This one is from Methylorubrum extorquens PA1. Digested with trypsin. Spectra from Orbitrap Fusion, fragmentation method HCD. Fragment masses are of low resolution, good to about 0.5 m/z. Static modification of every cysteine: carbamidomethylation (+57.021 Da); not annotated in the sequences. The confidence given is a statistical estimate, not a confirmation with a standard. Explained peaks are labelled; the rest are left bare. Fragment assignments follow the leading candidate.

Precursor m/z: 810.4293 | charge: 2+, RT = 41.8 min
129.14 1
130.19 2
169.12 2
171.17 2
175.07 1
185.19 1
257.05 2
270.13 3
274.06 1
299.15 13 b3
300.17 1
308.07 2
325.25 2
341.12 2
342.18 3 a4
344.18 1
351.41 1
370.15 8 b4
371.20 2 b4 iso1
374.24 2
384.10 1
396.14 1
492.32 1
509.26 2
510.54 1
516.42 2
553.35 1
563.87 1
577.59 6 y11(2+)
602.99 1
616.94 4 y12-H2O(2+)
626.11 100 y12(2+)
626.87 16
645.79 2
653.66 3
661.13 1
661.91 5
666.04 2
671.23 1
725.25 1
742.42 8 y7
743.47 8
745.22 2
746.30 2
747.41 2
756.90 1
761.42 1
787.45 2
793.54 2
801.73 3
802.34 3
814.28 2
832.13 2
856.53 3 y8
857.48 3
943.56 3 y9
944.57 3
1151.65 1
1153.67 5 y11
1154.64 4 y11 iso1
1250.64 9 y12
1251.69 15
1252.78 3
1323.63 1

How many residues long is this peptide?
The peptide is 16 residues long.

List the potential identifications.
LGQAPPLSNPEAAQAR 99%

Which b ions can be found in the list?
b3 and b4.

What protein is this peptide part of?
Bifunctional glutamine synthetase adenylyltransferase/adenylyl-removing enzyme (glnE, B7KZ36), residues 22 to 37.

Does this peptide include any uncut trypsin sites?
No site was missed.

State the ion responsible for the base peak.
That peak, m/z 626.11, is y12(2+): the last 12 residues (PPLSNPEAAQAR), charge 2+.